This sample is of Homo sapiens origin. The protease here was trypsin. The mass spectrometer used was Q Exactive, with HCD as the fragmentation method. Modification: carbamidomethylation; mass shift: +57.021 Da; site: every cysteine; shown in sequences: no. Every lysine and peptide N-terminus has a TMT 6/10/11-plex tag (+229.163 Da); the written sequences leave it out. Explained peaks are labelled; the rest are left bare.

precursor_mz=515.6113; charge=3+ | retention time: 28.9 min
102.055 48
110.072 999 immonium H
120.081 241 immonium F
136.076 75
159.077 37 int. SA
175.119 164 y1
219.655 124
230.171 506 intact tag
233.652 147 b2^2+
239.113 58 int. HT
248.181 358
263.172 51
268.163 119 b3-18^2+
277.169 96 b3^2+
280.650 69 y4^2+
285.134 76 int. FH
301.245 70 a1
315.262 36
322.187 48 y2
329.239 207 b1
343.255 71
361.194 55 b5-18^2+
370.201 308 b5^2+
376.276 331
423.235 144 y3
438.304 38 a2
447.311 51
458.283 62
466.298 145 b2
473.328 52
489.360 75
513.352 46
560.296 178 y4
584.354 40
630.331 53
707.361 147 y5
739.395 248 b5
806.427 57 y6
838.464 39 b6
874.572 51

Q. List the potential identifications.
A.
1. VHSADVFHTFR [0.99]

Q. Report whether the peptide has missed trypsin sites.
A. No missed sites.

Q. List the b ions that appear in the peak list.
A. b1, b2, b3, b5 and b6.